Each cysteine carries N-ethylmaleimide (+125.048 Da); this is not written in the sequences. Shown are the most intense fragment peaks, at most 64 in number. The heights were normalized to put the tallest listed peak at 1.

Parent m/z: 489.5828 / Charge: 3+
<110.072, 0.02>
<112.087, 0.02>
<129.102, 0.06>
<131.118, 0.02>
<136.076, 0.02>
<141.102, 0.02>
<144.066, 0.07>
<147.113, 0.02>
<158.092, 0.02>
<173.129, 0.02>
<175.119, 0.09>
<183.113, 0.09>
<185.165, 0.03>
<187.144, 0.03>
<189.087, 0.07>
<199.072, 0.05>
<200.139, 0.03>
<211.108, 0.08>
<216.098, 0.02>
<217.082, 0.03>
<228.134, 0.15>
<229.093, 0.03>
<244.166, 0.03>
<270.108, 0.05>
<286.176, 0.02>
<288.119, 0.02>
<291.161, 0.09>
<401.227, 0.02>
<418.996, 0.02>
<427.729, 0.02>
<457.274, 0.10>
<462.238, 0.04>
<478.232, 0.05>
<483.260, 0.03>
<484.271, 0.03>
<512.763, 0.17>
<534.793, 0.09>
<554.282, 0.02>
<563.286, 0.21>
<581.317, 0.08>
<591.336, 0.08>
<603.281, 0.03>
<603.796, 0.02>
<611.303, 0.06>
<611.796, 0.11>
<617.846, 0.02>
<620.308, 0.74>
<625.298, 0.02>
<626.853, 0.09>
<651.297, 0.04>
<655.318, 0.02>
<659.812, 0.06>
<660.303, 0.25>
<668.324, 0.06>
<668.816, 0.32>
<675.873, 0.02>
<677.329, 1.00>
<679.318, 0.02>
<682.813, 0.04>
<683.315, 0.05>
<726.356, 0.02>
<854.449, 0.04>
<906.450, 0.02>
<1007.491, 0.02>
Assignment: INNTTNLDYSRR
Confidence: high
Modifications: none | Calculated mass: 1465.7274 Da | Precursor error: -0.5 ppm | Intensity explained: 66% | Cleavages seen: 7 of 11 | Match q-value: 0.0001 | Precursor neutral mass: 1465.727 Da | Order not shown by the fragments: N6-D8, Y9-R11
Peak assignments:
<110.072, 0.02> <none>
<112.087, 0.02> <immonium R-NH3>
<129.102, 0.06> <none>
<131.118, 0.02> <none>
<136.076, 0.02> <immonium Y>
<141.102, 0.02> <none>
<144.066, 0.07> <none>
<147.113, 0.02> <none>
<158.092, 0.02> <y1-NH3>
<173.129, 0.02> <none>
<175.119, 0.09> <y1>
<183.113, 0.09> <none>
<185.165, 0.03> <none>
<187.144, 0.03> <none>
<189.087, 0.07> <none>
<199.072, 0.05> <none>
<200.139, 0.03> <a2>
<211.108, 0.08> <b2-NH3>
<216.098, 0.02> <int(NT)>
<217.082, 0.03> <none>
<228.134, 0.15> <b2>
<229.093, 0.03> <int(NN)>
<244.166, 0.03> <none>
<270.108, 0.05> <none>
<286.176, 0.02> <none>
<288.119, 0.02> <none>
<291.161, 0.09> <y4++>
<401.227, 0.02> <y3-NH3>
<418.996, 0.02> <none>
<427.729, 0.02> <none>
<457.274, 0.10> <none>
<462.238, 0.04> <y7++>
<478.232, 0.05> <none>
<483.260, 0.03> <none>
<484.271, 0.03> <none>
<512.763, 0.17> <y8++>
<534.793, 0.09> <none>
<554.282, 0.02> <y9-H2O++>
<563.286, 0.21> <y9++>
<581.317, 0.08> <y4>
<591.336, 0.08> <none>
<603.281, 0.03> <none>
<603.796, 0.02> <none>
<611.303, 0.06> <y10-H2O++>
<611.796, 0.11> <y10-NH3++>
<617.846, 0.02> <none>
<620.308, 0.74> <y10++>
<625.298, 0.02> <none>
<626.853, 0.09> <none>
<651.297, 0.04> <none>
<655.318, 0.02> <none>
<659.812, 0.06> <none>
<660.303, 0.25> <none>
<668.324, 0.06> <y11-H2O++>
<668.816, 0.32> <y11-NH3++>
<675.873, 0.02> <none>
<677.329, 1.00> <y11++>
<679.318, 0.02> <y5-NH3>
<682.813, 0.04> <none>
<683.315, 0.05> <none>
<726.356, 0.02> <none>
<854.449, 0.04> <none>
<906.450, 0.02> <y7-NH3>
<1007.491, 0.02> <y8-NH3>

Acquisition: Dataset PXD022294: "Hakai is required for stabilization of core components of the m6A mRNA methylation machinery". The sample under study is from Drosophila melanogaster. Sample conditions: strain: S2R+; material: cells; genotype: control knockdown (lacZ dsRNA). The digesting enzyme was trypsin. Instrument: Q Exactive Plus (fragmentation by HCD).